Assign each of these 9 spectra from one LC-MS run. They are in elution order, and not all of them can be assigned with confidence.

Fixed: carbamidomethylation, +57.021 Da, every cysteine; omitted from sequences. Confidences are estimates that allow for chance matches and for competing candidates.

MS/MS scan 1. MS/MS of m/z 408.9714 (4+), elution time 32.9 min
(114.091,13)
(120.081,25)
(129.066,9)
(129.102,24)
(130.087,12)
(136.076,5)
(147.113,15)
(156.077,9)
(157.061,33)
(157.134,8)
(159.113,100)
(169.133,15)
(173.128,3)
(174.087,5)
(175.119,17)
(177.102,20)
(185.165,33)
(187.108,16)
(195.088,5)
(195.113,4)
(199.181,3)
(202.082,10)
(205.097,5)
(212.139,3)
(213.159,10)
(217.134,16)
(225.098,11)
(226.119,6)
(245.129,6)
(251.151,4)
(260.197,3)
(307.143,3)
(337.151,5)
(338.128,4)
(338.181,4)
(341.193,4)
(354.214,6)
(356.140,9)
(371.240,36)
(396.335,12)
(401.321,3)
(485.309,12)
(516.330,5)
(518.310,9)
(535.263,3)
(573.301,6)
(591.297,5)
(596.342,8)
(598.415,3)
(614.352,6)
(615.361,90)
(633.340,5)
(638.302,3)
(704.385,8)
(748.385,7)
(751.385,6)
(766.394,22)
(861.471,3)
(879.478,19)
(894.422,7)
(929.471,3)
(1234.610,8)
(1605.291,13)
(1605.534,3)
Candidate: SVVLMSHLGRPDGHK
Certainty: probable
Ion assignments: 129.102 y1-H2O; 130.087 y1-NH3; 147.113 y1; 159.113 a2; 187.108 b2; 338.128 internal-MSH-H2O; 338.181 internal-SHL; 341.193 y3; 356.140 internal-MSH; 535.263 y5-H2O; 748.385 y7-H2O; 766.394 y7; 861.471 y8-H2O; 879.478 y8; 1234.610 y11

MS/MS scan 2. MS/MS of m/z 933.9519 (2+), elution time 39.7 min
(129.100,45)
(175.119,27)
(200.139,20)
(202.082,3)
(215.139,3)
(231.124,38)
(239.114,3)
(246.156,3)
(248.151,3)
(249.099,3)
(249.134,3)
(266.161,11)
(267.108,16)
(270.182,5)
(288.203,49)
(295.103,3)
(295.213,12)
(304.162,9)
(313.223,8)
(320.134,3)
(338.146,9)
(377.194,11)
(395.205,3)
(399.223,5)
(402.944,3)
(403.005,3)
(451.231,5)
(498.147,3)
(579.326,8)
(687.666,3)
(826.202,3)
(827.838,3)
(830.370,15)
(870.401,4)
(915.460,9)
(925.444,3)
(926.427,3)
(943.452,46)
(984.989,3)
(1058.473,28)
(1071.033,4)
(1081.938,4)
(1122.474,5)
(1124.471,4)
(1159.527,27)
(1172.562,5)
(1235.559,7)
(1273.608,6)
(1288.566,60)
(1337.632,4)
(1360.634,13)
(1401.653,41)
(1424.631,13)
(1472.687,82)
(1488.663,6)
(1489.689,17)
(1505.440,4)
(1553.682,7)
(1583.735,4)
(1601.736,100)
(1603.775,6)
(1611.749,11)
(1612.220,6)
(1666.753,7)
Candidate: KHEAIETDIYAYEER
Certainty: secure
Ion assignments: 175.119 y1; 239.114 internal-HE-CO; 248.151 b2-H2O; 249.099 internal-HE-H2O; 249.134 b2-NH3; 266.161 b2; 267.108 internal-HE; 304.162 y2; 320.134 internal-HEA-H2O; 338.146 internal-HEA; 377.194 b3-H2O; 395.205 b3; 451.231 internal-HEAI; 579.326 b5; 830.370 y6; 925.444 precursor-NH3++; 926.427 y7-NH3; 943.452 y7; 1058.473 y8; 1159.527 y9; 1288.566 y10; 1401.653 y11; 1472.687 y12; 1583.735 y13-H2O; 1601.736 y13

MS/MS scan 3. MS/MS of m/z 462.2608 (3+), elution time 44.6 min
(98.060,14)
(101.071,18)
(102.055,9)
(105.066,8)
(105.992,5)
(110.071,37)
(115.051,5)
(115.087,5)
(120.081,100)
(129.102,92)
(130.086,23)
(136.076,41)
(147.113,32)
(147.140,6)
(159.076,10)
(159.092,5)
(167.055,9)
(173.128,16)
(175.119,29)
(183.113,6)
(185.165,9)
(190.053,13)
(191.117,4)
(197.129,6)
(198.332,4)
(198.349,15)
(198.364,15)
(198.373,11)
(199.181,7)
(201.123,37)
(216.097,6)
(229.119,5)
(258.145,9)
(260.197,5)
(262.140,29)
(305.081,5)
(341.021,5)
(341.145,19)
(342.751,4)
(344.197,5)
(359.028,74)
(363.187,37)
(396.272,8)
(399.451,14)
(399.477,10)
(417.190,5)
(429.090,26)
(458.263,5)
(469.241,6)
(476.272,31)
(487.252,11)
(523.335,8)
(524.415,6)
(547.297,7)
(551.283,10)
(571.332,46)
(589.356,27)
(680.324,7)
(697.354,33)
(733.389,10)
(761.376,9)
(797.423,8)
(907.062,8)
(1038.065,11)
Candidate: DLKPENVLLTDK
Certainty: secure
Ion assignments: 102.055 Imm-E; 129.102 y1-H2O; 130.086 y1-NH3; 147.113 y1; 201.123 a2; 229.119 b2; 262.140 y2; 341.145 internal-PEN; 363.187 y3; 458.263 y4-H2O; 469.241 internal-KPEN; 476.272 y4; 589.356 y5; 680.324 b6-NH3; 697.354 b6

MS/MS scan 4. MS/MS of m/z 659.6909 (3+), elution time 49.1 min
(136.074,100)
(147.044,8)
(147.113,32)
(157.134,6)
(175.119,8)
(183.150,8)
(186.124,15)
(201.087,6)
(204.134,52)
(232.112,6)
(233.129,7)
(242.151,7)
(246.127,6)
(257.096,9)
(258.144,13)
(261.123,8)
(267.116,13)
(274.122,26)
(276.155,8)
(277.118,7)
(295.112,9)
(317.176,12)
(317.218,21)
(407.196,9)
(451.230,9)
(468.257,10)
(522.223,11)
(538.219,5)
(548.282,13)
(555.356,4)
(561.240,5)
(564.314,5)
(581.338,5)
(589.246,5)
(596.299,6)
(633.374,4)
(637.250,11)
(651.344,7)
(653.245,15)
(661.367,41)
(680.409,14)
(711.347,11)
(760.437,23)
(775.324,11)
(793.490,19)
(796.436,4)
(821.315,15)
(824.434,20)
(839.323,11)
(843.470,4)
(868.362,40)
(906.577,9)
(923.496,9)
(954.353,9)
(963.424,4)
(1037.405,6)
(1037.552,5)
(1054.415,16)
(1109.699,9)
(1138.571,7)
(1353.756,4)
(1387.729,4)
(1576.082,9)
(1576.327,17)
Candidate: LCVNHEDVRPDIVLLGK
Certainty: probable
Ion assignments: 147.113 y1; 186.124 y2-H2O; 204.134 y2; 246.127 a2; 274.122 b2; 317.218 y3; 468.257 internal-DVRP; 555.356 y10++; 843.470 y15-H2O++; 868.362 b7; 1109.699 y10

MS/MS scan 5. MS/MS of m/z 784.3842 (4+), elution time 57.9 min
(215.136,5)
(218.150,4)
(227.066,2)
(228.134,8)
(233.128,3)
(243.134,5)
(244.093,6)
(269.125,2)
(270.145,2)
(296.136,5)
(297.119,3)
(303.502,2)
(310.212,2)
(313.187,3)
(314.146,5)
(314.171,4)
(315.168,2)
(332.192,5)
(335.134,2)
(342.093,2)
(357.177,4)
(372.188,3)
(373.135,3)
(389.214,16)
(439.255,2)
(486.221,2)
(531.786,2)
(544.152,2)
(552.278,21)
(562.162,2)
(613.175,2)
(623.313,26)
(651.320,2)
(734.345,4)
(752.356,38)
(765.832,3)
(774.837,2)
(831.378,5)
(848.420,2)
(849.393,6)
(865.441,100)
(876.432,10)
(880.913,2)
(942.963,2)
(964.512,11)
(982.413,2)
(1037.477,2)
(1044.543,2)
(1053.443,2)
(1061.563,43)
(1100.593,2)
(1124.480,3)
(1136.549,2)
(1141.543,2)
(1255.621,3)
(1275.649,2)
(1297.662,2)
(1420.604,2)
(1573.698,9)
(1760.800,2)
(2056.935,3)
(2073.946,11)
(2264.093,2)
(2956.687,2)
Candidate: EDDDSSKKGTLEDQIVQANPVLEAYGNAK
Certainty: secure
Ion assignments: 218.150 y2; 227.066 b2-H2O; 228.134 internal-VQ; 243.134 internal-LE; 244.093 internal-DQ; 310.212 internal-PVL; 314.146 internal-QAN; 314.171 internal-LEA; 315.168 y3-NH3; 332.192 y3; 335.134 internal-YGN; 342.093 b3-H2O; 357.177 internal-DQI; 372.188 y4-NH3; 373.135 internal-EDQ; 389.214 y4; 439.255 internal-PVLE; 486.221 internal-LEDQ; 544.152 b5-H2O; 552.278 y5; 562.162 b5; 623.313 y6; 734.345 y7-H2O; 752.356 y7; 765.832 b14-H2O++; 774.837 b14++; 831.378 b15++; 848.420 y8-NH3; 865.441 y8; 880.913 b16++; 964.512 y9; 1037.477 b19++; 1044.543 y10-NH3; 1061.563 y10; 1420.604 b13; 2056.935 b19-NH3; 2073.946 b19

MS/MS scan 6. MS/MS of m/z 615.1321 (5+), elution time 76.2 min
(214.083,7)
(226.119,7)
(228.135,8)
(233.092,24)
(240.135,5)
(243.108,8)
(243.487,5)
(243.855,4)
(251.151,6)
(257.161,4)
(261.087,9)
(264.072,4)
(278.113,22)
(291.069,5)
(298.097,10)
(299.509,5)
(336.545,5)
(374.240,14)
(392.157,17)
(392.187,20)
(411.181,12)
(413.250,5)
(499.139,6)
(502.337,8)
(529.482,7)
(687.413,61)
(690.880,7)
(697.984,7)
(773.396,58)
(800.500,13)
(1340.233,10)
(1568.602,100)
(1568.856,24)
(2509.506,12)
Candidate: YNICHLSTGDILRAIIASGSELGQKVQK
Certainty: uncertain
Ion assignments: 257.161 y2-H2O; 261.087 b2-NH3; 278.113 b2; 374.240 y3; 392.187 b6-H2O++; 411.181 internal-ICH; 413.250 internal-GQKV; 502.337 y4; 687.413 y6; 800.500 y7

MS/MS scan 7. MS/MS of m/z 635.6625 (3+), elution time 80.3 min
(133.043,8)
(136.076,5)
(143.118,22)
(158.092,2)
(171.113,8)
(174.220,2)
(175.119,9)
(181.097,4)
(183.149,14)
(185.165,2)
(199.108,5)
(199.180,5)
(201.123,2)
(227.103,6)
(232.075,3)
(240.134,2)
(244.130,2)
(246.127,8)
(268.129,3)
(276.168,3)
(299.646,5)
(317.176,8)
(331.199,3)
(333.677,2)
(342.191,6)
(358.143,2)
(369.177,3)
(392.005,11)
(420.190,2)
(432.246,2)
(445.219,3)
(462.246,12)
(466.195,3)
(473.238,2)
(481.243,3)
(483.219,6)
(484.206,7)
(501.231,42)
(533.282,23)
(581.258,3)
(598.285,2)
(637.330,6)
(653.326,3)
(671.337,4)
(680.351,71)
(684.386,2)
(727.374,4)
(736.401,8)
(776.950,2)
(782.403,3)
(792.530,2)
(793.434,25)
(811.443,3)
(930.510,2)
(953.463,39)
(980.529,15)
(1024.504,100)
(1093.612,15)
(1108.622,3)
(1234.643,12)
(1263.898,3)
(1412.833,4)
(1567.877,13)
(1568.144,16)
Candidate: GLPTSTNPIACIFAWTR
Certainty: secure
Ion assignments: 133.043 Imm-C(cam); 143.118 a2; 158.092 y1-NH3; 171.113 b2; 175.119 y1; 181.097 internal-PT-H2O; 199.108 internal-PT; 232.075 internal-AC; 276.168 y2; 445.219 y3-NH3; 462.246 y3; 501.231 internal-PTSTN; 533.282 y4; 598.285 internal-PTSTNP; 653.326 b7-H2O; 671.337 b7; 680.351 y5; 793.434 y6; 953.463 y7; 1024.504 y8; 1234.643 y10

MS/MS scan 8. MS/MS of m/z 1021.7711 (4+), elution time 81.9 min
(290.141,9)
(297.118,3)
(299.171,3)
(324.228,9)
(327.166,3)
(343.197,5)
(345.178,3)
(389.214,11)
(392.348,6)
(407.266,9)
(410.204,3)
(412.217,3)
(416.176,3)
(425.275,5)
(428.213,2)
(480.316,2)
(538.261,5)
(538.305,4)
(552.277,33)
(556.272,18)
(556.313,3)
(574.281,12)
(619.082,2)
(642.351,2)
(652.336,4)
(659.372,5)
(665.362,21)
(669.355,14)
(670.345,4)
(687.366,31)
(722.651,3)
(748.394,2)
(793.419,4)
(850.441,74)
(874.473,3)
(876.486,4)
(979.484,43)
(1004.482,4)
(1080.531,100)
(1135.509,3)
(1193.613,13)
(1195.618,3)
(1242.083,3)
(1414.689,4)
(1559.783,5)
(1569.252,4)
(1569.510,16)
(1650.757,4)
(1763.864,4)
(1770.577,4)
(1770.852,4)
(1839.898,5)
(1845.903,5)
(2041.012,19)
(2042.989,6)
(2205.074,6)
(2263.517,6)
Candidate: SGSITQIPILTMPNDDITHPIPDLTGYITEGQIYVDR
Certainty: probable
Ion assignments: 299.171 internal-GQI; 324.228 internal-IPI; 327.166 b4-H2O; 343.197 internal-ITQ; 345.178 b4; 389.214 y3; 416.176 internal-TEGQ; 425.275 internal-PILT; 428.213 b5-H2O; 552.277 y4; 556.272 b6-H2O; 556.313 internal-PILTM; 574.281 b6; 659.372 a7; 665.362 y5; 669.355 b7-H2O; 670.345 b7-NH3; 687.366 b7; 793.419 y6; 850.441 y7; 979.484 y8; 1080.531 y9; 1193.613 y10; 1839.898 y16

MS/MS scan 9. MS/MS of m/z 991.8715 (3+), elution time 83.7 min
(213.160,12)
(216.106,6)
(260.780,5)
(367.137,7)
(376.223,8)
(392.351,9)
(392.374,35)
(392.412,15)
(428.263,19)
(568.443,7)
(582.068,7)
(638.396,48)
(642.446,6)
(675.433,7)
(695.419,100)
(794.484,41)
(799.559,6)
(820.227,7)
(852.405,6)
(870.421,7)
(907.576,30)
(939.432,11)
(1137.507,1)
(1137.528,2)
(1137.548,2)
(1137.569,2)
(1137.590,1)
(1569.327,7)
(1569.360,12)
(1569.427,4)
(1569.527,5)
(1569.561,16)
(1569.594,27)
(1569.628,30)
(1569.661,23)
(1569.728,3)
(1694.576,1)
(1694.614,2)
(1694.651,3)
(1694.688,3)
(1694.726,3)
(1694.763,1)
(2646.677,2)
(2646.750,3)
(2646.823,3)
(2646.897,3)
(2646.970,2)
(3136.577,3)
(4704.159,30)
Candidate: LVYVSSAYNPSLDQTLDSILVGPIPVGR
Certainty: probable
Ion assignments: 213.160 b2; 376.223 b3; 428.263 y4; 638.396 y6; 695.419 y7; 794.484 y8; 907.576 y9

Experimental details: Species of origin: Schistosoma mansoni. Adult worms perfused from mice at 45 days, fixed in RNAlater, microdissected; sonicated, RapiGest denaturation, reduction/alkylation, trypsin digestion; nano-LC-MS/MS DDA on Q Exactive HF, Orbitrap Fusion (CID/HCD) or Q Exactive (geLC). Conditions of this sample: material: esophageal fragment; time: adult, 45 days after mouse infection. Proteins were subjected to digestion with trypsin.